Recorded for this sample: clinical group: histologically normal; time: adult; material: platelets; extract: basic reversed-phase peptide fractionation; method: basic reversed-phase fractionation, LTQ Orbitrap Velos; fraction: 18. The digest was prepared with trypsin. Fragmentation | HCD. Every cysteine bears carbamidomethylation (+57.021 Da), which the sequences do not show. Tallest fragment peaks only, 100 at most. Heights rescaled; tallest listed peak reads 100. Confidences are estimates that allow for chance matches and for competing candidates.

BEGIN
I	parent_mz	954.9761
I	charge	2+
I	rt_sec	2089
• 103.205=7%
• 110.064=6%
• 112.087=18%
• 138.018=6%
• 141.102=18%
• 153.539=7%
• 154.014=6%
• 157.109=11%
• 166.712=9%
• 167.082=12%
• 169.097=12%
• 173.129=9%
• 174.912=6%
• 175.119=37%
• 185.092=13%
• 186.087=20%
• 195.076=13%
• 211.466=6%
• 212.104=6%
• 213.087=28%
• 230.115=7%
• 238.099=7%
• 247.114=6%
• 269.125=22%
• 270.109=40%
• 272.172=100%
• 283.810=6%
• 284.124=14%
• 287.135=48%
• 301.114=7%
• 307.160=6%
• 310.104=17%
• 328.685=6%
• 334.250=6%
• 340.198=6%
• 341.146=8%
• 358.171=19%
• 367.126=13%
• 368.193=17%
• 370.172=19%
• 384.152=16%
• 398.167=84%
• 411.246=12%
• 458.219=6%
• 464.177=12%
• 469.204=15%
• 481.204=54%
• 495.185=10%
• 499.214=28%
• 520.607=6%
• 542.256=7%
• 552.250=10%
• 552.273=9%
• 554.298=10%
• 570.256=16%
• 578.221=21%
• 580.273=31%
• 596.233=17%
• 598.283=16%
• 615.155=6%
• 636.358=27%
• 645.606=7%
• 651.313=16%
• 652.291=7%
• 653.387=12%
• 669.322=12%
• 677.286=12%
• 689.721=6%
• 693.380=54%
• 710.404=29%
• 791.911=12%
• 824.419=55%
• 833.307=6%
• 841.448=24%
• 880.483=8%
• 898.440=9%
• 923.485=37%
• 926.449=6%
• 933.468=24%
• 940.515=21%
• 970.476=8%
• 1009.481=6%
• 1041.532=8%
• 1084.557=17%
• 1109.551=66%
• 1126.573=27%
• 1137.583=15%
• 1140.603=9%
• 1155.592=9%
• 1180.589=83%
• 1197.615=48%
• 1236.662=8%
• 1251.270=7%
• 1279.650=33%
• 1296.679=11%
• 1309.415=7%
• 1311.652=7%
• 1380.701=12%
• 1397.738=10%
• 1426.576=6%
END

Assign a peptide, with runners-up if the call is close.
  [Carbamyl]-APDGQTVAGEVMGPQRPR [secure, 99%]

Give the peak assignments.
175.119 is y1 | 272.172 is y2 | 653.387 is y5 | 710.404 is y6 | 841.448 is y7 | 940.515 is y8 | 1126.573 is y10 | 1197.615 is y11 | 1296.679 is y12 | 1397.738 is y13 | 791.911 is y15^2 | 212.104 is b2 | 384.152 is b4 | 157.109 is y1-18 | 411.246 is y3-17 | 636.358 is y5-17 | 693.380 is y6-17 | 824.419 is y7-17 | 923.485 is y8-17 | 1109.551 is y10-17 | 1180.589 is y11-17 | 1279.650 is y12-17 | 1380.701 is y13-17 | 495.185 is b5-17 | 596.233 is b6-17 | 185.092 is int(PD-28) | 186.087 is int(GQ) | 213.087 is int(PD) | 230.115 is int(QT) | 269.125 is int(GQT-18) | 270.109 is int(PDG) | 287.135 is int(GQT) | 301.114 is int(DGQ) | 398.167 is int(PDGQ) | 499.214 is int(PDGQT) | 598.283 is int(PDGQTV) | 112.087 is R-17 immonium